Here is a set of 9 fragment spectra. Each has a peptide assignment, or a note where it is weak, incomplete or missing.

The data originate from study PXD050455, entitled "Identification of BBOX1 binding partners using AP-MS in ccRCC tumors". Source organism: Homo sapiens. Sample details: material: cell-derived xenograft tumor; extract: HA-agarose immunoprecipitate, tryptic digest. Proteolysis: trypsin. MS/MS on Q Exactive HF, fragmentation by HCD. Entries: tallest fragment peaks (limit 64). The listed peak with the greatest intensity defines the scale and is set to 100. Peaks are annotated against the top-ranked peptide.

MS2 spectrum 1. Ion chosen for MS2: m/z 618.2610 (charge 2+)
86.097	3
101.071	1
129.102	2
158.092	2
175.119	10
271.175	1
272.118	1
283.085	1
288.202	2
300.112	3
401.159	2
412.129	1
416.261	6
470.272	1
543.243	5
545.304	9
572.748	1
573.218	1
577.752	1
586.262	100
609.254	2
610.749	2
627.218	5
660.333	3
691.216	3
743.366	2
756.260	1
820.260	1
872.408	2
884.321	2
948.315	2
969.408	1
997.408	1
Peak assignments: immonium L/I = 86.097, immonium Q = 101.071, y1-NH3+ = 158.092, y1+ = 175.119, y2-NH3+ = 271.175, a2+ = 272.118, b2-NH3+ = 283.085, y2+ = 288.202, b2+ = 300.112, a3+ = 401.159, b3-NH3+ = 412.129, y3+ = 416.261, y4+ = 545.304, p-CH4SO++ = 586.262, p-H2O++ = 609.254, b5-CH4SO+ = 627.218, y5+ = 660.333, b5+ = 691.216, y6-CH4SO+ = 743.366, b6-CH4SO+ = 756.260, b6+ = 820.260, y7-CH4SO+ = 872.408, b7-CH4SO+ = 884.321, b7+ = 948.315, b8-CH4SO+ = 997.408
Sequence: C[+39.9949]REM[+15.9949]DEQIR (medium)

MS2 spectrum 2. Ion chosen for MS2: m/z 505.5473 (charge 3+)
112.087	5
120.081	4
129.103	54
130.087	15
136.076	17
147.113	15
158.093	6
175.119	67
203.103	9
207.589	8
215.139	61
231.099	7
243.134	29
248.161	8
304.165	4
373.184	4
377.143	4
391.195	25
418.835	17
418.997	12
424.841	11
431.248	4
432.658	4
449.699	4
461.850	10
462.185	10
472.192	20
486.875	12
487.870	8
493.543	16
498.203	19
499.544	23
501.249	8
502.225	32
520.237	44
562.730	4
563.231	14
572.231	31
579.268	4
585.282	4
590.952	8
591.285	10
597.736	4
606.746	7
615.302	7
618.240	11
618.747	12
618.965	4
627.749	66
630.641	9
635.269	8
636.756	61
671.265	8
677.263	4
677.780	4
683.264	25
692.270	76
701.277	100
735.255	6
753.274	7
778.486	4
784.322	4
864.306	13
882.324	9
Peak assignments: immonium R-NH3 = 112.087, y1-NH3+ = 158.093, y1+ = 175.119, a2+ = 215.139, b2+ = 243.134, y2+ = 304.165, y3-H2O+ = 373.184, y3+ = 391.195, y11+++ = 424.841, b9++ = 498.203, p-H2O+++ = 499.544, y4-H2O+ = 502.225, y4+ = 520.237, b10++ = 562.730, y10-H2O++ = 563.231, y10++ = 572.231, b11-NH3++ = 597.736, y5-NH3+ = 618.240, y11-H2O++ = 627.749, y5+ = 635.269, y11++ = 636.756, y12-H2O++ = 692.270, y12++ = 701.277
Sequence: LEEAEKAADESER, carrying a calcium ion in place of two protons (+37.947 Da) at an undetermined site (fairly high)

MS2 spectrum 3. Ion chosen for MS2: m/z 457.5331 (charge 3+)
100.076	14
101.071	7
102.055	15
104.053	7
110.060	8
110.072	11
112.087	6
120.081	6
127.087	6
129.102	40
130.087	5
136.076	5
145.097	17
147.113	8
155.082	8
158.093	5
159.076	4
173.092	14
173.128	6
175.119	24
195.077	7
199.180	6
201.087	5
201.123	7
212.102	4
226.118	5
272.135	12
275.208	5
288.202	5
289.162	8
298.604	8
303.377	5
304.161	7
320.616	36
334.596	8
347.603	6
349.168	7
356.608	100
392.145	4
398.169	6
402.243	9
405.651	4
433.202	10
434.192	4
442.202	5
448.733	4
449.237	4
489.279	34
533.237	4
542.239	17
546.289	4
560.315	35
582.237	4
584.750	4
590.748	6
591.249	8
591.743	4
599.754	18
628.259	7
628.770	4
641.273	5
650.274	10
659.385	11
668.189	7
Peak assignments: immonium E = 102.055, immonium R-NH3 = 112.087, a2+ = 145.097, b2-H2O+ = 155.082, y1-NH3+ = 158.093, b2+ = 173.092, y1+ = 175.119, y2-NH3+ = 272.135, y2+ = 289.162, y7-NH3++ = 398.169, y3+ = 402.243, y8-H2O++ = 433.202, y8++ = 442.202, y4+ = 489.279, y10-H2O++ = 533.237, y10++ = 542.239, y5+ = 560.315, y11-H2O++ = 590.748, y11-NH3++ = 591.249, y11++ = 599.754, y12-H2O++ = 641.273, y12++ = 650.274, y6+ = 659.385
Sequence: ATDAEADVASLNR with a calcium ion in place of two protons (+37.947 Da) (unlocalised) (fairly high)

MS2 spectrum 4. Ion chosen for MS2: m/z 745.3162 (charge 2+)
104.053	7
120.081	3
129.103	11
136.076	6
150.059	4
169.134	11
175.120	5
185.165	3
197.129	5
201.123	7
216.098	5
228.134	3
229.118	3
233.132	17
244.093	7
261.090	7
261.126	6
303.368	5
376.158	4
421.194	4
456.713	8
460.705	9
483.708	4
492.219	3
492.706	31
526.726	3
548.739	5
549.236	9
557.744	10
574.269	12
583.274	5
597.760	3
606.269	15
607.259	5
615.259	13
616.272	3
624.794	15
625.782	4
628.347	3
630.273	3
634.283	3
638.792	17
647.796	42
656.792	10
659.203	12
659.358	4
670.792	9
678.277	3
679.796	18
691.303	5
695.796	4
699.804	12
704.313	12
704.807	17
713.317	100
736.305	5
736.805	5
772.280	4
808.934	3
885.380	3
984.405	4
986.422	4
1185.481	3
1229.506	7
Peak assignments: immonium M = 104.053, y1+ = 150.059, b2-CH4SO+ = 197.129, a2+ = 233.132, y2-H2O+ = 261.090, b2+ = 261.126, b3+ = 376.158, y5+ = 659.203, p-CH4SO++ = 713.317, p-H2O++ = 736.305, p-NH3++ = 736.805, y6+ = 772.280, y7+ = 885.380, b8+ = 984.405, y8+ = 986.422, y10+ = 1229.506
Sequence: M[+15.9949]LDQTLLDLNEM, carrying a calcium ion in place of two protons (+37.947 Da) at an undetermined site (medium)

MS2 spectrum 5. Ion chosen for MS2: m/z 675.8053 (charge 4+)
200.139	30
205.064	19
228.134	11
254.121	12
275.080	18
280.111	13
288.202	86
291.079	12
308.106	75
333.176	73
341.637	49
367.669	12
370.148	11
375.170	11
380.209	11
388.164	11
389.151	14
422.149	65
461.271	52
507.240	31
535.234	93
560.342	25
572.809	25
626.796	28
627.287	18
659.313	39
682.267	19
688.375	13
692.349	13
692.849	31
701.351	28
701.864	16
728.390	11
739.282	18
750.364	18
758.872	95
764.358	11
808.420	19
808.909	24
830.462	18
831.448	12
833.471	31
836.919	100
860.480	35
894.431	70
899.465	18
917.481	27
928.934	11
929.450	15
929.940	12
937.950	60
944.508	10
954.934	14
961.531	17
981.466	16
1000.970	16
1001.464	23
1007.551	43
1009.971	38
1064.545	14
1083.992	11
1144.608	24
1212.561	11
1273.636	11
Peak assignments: internal NI-CO = 200.139, internal M[+15.9949]G = 205.064, internal NI = 228.134, internal C[+57.0215]N = 275.080, a2+ = 280.111, b2+ = 308.106, y3+ = 333.176, internal NIM[+15.9949] = 375.170, internal C[+57.0215]NI = 388.164, b3+ = 422.149, y4+ = 461.271, a4+ = 507.240, b4+ = 535.234, y5+ = 560.342, y10++ = 572.809, b5+ = 682.267, y12-H2O++ = 692.349, y12-NH3++ = 692.849, y12++ = 701.351, b6+ = 739.282, y13-NH3++ = 750.364, y13++ = 758.872, y15++ = 836.919, y8+ = 860.480, y16++ = 894.431, y17-H2O++ = 928.934, y17++ = 937.950, y18++ = 981.466, y19-H2O++ = 1000.970, y19-NH3++ = 1001.464, y9+ = 1007.551, y19++ = 1009.971, y10+ = 1144.608, y11+ = 1273.636
Sequence: FC[+57.0215]NIM[+15.9949]GSSN[+0.9840]GVDQEHFSNVVKGEK (high)

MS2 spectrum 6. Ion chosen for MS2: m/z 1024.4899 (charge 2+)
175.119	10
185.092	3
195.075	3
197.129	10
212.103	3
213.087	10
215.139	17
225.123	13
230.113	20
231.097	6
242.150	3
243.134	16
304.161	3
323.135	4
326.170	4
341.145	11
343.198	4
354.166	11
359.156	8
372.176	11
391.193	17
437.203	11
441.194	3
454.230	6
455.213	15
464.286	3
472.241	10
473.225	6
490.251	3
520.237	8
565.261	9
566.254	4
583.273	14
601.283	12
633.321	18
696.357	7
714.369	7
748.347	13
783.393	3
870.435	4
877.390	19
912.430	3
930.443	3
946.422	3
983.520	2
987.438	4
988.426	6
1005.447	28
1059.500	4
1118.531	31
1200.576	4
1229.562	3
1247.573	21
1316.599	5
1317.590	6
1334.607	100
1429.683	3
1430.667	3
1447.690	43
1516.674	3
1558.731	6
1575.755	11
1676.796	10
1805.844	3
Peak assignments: no assignments
Sequence: not identified

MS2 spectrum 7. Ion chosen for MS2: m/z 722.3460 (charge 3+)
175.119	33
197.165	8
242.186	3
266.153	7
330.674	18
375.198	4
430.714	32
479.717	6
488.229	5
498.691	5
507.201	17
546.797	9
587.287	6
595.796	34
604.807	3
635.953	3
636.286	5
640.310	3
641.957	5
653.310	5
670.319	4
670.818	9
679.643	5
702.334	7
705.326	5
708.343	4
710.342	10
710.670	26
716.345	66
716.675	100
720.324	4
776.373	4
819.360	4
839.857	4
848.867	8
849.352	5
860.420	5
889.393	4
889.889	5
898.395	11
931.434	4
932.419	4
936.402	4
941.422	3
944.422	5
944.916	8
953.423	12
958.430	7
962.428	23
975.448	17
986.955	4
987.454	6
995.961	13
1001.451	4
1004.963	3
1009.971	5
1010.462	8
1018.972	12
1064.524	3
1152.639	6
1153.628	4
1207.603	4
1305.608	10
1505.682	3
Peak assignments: y1+ = 175.119, b2+ = 242.186, y4++ = 266.153, y5++ = 330.674, y3+ = 375.198, y7++ = 430.714, y8-NH3++ = 479.717, y8++ = 488.229, b10-NH3++ = 587.287, b10++ = 595.796, y16+++ = 641.957, b11++ = 653.310, y17+++ = 679.643, p-H2O+++ = 716.345, p-NH3+++ = 716.675, y14-H2O++ = 839.857, y14++ = 848.867, y7+ = 860.420, y15-H2O++ = 889.393, y15-NH3++ = 889.889, y15++ = 898.395, b16++ = 931.434, y16-H2O++ = 953.423, y8-NH3+ = 958.430, y16++ = 962.428, y8+ = 975.448, b17-H2O++ = 986.955, b17-NH3++ = 987.454, b17++ = 995.961, y17-H2O++ = 1009.971, y17-NH3++ = 1010.462, y17++ = 1018.972, b11+ = 1305.608, b13+ = 1505.682
Sequence: KIQVLQQQADDAEERAER + a calcium ion in place of two protons (+37.947 Da) (site open) (fairly high)

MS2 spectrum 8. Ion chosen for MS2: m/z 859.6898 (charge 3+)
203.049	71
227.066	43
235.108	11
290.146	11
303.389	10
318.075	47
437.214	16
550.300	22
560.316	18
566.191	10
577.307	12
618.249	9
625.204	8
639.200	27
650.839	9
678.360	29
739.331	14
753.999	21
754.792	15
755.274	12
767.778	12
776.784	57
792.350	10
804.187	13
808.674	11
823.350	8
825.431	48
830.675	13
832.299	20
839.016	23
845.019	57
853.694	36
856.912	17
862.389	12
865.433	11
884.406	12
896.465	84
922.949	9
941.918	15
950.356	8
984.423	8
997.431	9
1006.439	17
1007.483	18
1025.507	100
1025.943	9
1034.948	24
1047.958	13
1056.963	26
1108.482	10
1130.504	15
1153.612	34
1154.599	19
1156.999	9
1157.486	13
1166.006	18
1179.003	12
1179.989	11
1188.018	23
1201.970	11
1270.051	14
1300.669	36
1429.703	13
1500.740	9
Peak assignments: y2+ = 290.146, y3+ = 437.214, y4+ = 550.300, y9++ = 577.307, y10++ = 650.839, y5+ = 678.360, b12-H2O++ = 767.778, b12++ = 776.784, y6+ = 825.431, b13-H2O++ = 832.299, p-H2O+++ = 853.694, y14-NH3++ = 856.912, y14++ = 865.433, y7+ = 896.465, y15++ = 922.949, b15++ = 950.356, y8-H2O+ = 1007.483, y8+ = 1025.507, y9+ = 1153.612, b19++ = 1201.970, y10+ = 1300.669, y11+ = 1429.703, y12+ = 1500.740
Sequence: C[+57.0215]DFT[+79.9663]EDQTAEFKEAFQLFDR (fairly high)

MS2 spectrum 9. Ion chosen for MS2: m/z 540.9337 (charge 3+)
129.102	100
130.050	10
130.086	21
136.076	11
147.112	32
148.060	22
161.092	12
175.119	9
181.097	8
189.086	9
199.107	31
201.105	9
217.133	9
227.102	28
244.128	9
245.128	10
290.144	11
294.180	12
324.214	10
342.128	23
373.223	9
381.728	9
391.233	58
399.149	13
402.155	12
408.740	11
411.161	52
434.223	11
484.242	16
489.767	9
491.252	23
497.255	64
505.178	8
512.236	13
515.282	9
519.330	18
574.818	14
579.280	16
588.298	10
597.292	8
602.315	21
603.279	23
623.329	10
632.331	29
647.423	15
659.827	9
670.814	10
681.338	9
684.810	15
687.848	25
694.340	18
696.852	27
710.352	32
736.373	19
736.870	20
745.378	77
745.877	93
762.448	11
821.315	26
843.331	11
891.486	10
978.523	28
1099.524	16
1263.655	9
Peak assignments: no assignments
Sequence: none found